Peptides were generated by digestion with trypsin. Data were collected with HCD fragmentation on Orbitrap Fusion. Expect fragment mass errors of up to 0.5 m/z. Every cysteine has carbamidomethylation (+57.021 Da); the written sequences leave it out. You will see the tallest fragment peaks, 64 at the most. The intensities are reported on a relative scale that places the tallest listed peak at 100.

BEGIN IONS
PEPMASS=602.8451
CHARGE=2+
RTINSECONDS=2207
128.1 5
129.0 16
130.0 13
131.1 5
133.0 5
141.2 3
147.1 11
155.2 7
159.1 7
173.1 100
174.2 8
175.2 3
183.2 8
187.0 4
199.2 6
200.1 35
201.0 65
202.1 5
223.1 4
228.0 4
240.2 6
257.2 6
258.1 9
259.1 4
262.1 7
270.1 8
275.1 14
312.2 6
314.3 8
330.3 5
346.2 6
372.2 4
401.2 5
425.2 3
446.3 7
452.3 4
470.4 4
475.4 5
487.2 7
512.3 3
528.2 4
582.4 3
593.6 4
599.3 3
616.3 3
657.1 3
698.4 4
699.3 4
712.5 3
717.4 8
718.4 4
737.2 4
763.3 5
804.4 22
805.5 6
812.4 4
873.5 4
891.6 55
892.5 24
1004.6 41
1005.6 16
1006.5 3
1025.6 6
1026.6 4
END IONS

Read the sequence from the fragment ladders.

The precursor appears at m/z 602.8451 with charge 2+; its neutral mass is 1203.676 Da.

y ladder from the C-terminus, baseline water + proton = 19.018:
y1 147.1: +128.1 = K/Q
y2 275.1: +128.0 = K/Q
y3 346.2: +71.1 = A
y4 475.4: +129.2 = E
y6 717.4: +242.0 = a mass that would fit E + L/I, or K/Q + N
y7 804.4: +87.0 = S
y8 891.6: +87.2 = S
y9 1004.6: +113.0 = L/I
Interval from the last y ion to the full peptide (MH+): 200.1 = a mass that would fit A + E, or L/I + S, or T + V

From the N-terminus, the b series, with one proton (1.007) as its origin:
b2 201.0: +200.0 = a mass that would fit A + E, or L/I + S, or T + V
b3 314.3: +113.3 = L/I
b4 401.2: +86.9 = S

Sequence with mass gaps: [gap 200.0]LSS[gap 242.0]EA(K/Q)(K/Q). Each L may be isoleucine.

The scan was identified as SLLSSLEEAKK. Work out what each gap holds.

200.0: SL, 200.116 by calculation
242.0: LE, 242.127 by calculation
Peptide mass: 1203.671 Da (calculated).

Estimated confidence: almost certain, 99%
Fragment ions: y1-H2O = 129.0; y1 = 147.1; a2 = 173.1; b2-H2O = 183.2; b2 = 201.0; y2-H2O = 257.2; y2-NH3 = 258.1; y2 = 275.1; b3 = 314.3; y3 = 346.2; b4 = 401.2; y8(2+) = 446.3; b5-H2O = 470.4; y4 = 475.4; y6-H2O = 699.3; b7-H2O = 712.5; y6 = 717.4; y6 M+1 = 718.4; y7 = 804.4; y7 M+1 = 805.5; y8-H2O = 873.5; y8 = 891.6; y8 M+1 = 892.5; y9 = 1004.6; y9 M+1 = 1005.6